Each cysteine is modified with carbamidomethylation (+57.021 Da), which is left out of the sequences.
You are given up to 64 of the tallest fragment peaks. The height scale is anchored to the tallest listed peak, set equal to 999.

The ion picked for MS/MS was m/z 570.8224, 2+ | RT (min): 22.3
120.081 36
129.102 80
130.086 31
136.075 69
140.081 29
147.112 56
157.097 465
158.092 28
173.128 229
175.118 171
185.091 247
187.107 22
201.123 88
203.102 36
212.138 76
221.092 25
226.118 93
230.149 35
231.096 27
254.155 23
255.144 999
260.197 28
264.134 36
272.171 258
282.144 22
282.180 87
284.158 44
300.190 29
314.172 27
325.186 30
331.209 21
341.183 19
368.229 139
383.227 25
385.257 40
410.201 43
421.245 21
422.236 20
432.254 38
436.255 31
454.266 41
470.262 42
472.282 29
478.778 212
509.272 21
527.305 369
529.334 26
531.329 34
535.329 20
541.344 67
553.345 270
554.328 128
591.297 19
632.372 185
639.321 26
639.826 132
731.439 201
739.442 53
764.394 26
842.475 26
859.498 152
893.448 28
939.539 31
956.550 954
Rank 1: SPPQVTVTGVR
Confidence in the match: 99%
Mods: none
Precursor error: +0.3 ppm
Intensity explained: 56%
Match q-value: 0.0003
From protein: Chromatin target of PRMT1 protein (Chtop, A0A2B4RV88)
Measured neutral mass: 1139.630 Da
Residues the ladder does not order: G9-V10
Identified fragments:
175.12: y1
331.21: y3
432.25: y4
531.33: y5
632.37: y6
731.44: y7
859.50: y8
956.55: y9
478.78: y9 2+
527.31: y10 2+
185.09: b2
282.14: b3
410.20: b4
509.27: b5
158.09: y1-NH3
842.48: y8-NH3
421.25: y8-H2O 2+
470.26: y9-NH3 2+
264.13: b3-H2O
157.10: a2
173.13: VT-CO internal
201.12: VT internal
226.12: PQ internal
282.18: VTV-H2O internal
300.19: VTV internal
325.19: PQV internal
422.24: PPQV internal

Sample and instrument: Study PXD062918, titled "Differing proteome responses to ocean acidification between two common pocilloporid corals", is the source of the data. The material is from Stylophora pistillata. Conditions of this sample: material: whole body tissue; treatment: seawater pCO2 ~940 ppm; time: 62 days; medium: seawater at 28 C; method: Q Exactive HF, label-free. Proteolytic enzyme: trypsin. Note that fragmentation was by HCD.